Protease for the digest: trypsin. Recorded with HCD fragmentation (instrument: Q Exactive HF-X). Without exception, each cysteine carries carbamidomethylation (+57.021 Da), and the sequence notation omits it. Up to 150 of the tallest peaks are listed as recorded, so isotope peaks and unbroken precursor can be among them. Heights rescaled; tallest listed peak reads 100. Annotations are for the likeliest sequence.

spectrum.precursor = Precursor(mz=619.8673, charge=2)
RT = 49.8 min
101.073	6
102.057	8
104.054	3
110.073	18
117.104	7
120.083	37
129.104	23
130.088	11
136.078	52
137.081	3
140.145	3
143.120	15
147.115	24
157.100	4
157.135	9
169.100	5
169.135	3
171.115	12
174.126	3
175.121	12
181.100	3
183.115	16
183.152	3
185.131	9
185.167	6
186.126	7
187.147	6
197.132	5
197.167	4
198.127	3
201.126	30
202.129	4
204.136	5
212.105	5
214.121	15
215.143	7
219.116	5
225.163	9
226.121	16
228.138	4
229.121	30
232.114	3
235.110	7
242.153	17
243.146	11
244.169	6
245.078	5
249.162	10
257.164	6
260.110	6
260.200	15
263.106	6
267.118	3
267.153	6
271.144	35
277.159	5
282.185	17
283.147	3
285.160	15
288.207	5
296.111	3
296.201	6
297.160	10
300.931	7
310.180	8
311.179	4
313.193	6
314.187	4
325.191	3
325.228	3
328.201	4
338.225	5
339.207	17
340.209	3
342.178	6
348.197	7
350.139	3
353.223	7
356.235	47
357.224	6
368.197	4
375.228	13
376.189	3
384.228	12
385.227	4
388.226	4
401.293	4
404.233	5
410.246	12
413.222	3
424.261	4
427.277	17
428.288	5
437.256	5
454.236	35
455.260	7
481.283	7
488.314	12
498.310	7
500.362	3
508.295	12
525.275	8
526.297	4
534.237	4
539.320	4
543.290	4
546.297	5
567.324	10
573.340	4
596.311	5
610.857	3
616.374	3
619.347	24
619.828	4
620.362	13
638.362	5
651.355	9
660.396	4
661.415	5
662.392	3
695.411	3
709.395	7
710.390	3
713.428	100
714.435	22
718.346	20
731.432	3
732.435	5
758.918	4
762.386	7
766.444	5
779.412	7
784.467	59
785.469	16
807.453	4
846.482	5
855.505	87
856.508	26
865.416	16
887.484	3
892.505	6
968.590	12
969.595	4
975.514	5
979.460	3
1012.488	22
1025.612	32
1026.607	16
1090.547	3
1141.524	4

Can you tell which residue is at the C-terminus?
Lysine, K.

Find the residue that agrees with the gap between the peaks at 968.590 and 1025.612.
A difference of 57.022 is observed; it matches glycine (G), residue mass 57.021.

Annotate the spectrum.
y1 147.115, y2 260.200, y3 375.228, y4 488.314, y5 616.374, y6 713.428, y7 784.467, y8 855.505, y9 968.590, y10 1025.612, b3 214.121, b4 271.144, b5 384.228, y1-H2O 129.104, y1-NH3 130.088, y6-H2O 695.411, b6-H2O 437.256, b7-H2O 508.295, a3 186.126, a5 356.235, precursor-H2O²⁺ 610.857, internal GLA 242.153, internal APQ 297.160, internal GLAA 313.193, internal PQL 339.207, internal LAAP 353.223, internal AAPQ 368.197, internal APQL 410.246, internal PQLD 454.236, internal PQLDI 567.324, Q immonium 101.073, internal PQL iso1 340.209, y6 iso1 714.435, y7 iso1 785.469, y8 iso1 856.508, y9 iso1 969.595, y10 iso1 1026.607

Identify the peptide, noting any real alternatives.
GGVGLAAPQLDIK 99%
Probably co-isolated: VEFFGDEIER, charge 2, m/z 620.81; its peaks: y1 175.121, b2 229.121, b3 376.189, y4 546.297, y6 718.346, y7 865.416, y8 1012.488, y9 1141.524